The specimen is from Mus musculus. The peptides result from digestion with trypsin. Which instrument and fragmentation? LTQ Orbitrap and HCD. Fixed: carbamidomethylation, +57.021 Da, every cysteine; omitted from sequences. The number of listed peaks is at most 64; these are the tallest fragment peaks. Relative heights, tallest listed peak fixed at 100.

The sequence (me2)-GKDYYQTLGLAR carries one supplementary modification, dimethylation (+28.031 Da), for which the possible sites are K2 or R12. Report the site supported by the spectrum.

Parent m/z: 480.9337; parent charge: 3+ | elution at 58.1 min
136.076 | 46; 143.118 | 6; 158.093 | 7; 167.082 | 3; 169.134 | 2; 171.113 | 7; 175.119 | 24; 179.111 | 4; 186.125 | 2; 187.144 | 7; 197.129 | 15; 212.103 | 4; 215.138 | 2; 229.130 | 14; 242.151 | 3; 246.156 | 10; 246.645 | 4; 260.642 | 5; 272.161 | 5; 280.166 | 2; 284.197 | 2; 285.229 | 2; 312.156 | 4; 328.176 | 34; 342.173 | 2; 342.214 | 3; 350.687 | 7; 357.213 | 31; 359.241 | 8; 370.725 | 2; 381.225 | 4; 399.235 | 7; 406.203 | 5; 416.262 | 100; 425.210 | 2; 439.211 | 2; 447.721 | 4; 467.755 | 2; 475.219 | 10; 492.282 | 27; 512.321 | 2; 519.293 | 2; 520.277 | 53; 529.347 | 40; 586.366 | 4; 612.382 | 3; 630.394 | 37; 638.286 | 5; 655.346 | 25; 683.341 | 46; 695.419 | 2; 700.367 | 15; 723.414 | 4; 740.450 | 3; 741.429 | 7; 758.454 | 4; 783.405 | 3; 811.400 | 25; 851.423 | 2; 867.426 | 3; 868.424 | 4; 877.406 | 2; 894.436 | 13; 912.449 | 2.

Position of the modification: K2. Written out: (me2)-GK(me2)DYYQTLGLAR. y4 at 416.262, b4 at 520.277 and b5 at 683.341: consistent with K2, not with R12.

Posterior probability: 0.90
Peak labels:
416.26  y4
520.28  b4
683.34  b5
136.08  Y immonium
529.35  y5
630.39  y6
357.21  b3
492.28  a4
655.35  a5
811.40  b6
175.12  y1
197.13  internal TL-18
229.13  y2-17
894.44  b7-18
246.16  y2
359.24  y3
399.24  y4-17
187.14  internal TL-28
741.43  y7-17
158.09  y1-17
171.11  internal LG
143.12  internal LG-28
406.20  b6^2
260.64  b4^2
272.16  internal K(me2)D
758.45  y7
179.11  b3^2
447.72  b7-18^2
783.41  a6
612.38  y6-18
342.21  y3-17
242.15  internal GLA
512.32  y5-17
912.45  b7
342.17  b5^2
284.20  internal LGL
215.14  internal TL
370.73  y7-18^2